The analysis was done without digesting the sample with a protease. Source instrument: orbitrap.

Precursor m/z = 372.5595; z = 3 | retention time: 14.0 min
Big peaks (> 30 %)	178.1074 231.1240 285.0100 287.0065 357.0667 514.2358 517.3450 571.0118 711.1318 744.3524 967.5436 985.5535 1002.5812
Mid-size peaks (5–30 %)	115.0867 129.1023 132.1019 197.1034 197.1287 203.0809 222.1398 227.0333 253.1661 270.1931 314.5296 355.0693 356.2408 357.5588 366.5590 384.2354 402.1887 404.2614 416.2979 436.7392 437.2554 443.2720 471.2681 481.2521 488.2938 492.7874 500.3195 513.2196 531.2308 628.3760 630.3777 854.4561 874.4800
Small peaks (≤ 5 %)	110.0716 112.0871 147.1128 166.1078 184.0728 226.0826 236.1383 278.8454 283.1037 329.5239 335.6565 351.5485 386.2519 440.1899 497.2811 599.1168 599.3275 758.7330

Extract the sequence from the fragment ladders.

Precursor m/z 372.5595 at 3+ works out to 1114.657 Da neutral mass.

The y ladder begins at 19.018 (water plus a proton) and is read from the C-terminus:
y1 132.1019: +113.0841 = L/I
y3 416.2979: +284.1960 = a mass that would fit K + R
y4 517.3450: +101.0471 = T
y ion 1002.5812: +485.2362 = an open gap
Step from the final y ion to the whole peptide (MH+): 113.08 = L/I

The b series goes from the N-terminus, and its starting value is a proton (1.007):
b2 270.1931: +269.1858 = a mass that would fit L/I + R
b3 384.2354: +114.0423 = N
b4 471.2681: +87.0327 = S
b5 599.3275: +128.0594 = Q

Across the two ladders, b 270.1931 to the complement of y 1002.5812: 156.10 = R

The steps fix LRNSQT[gap 284.1960]L, where a mass stands for residues that they leave open. Any L could be I.

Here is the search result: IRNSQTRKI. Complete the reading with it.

The gap of 284.1960 is RK, calculated 284.196.
Total: 1114.657 Da calculated, 1114.657 Da from the precursor.

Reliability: 0.99
Marked peaks:
y1: 132.1019
y3: 416.2979
y4: 517.3450
y8: 1002.5812
b2: 270.1931
b3: 384.2354
b4: 471.2681
b4^2: 236.1383
b5: 599.3275
b8^2: 492.7874
y4-NH3: 500.3195
y5-NH3: 628.3760
y8-NH3: 985.5535
b2-NH3: 253.1661
b8-NH3: 967.5436
a3: 356.2408
a4: 443.2720
parent-H2O^3: 366.5590
TRK internal: 386.2519
immonium R-NH3: 112.0871